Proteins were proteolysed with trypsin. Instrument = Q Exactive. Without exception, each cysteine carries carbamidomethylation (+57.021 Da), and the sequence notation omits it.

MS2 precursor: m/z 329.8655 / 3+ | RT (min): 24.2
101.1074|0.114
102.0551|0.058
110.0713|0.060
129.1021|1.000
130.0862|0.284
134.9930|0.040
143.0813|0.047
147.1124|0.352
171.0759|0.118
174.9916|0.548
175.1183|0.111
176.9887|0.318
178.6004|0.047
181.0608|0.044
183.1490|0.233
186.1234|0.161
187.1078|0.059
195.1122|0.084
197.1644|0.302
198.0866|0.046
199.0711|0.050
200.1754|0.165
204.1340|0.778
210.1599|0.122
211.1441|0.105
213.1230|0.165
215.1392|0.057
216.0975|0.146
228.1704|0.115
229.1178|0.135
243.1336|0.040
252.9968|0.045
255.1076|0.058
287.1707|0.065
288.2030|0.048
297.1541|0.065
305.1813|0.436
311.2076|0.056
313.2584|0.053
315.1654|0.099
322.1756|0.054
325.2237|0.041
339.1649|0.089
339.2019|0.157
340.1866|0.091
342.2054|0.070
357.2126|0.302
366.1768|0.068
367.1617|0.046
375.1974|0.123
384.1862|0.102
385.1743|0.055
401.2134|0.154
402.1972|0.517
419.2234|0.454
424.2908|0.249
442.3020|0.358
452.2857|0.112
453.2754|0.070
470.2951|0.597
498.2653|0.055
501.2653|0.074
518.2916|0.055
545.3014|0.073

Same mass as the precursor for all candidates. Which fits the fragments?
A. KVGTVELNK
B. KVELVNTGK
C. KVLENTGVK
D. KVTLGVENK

B. b and y ions matched in the spectrum: 2 for A, 9 for B, 4 for C and 3 for D.

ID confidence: confident
Peak assignments:
ion	m/z
a1	101.1074
imm E	102.0551
y1-H2O	129.1021
y1-NH3	130.0862
y1	147.1124
y2-H2O	186.1234
y2-NH3	187.1078
internal NT-H2O	198.0866
a2	200.1754
y2	204.1340
b2-H2O	210.1599
b2-NH3	211.1441
internal EL-CO	215.1392
internal NT	216.0975
b2	228.1704
internal VE	229.1178
internal EL	243.1336
y3-H2O	287.1707
internal VNT-H2O	297.1541
y3	305.1813
internal VNT	315.1654
b3-H2O	339.2019
b3-NH3	340.1866
b6++	342.2054
b3	357.2126
y4-H2O	401.2134
y4-NH3	402.1972
y4	419.2234
a4	442.3020
b4-H2O	452.2857
b4	470.2951
y5-NH3	501.2653
y5	518.2916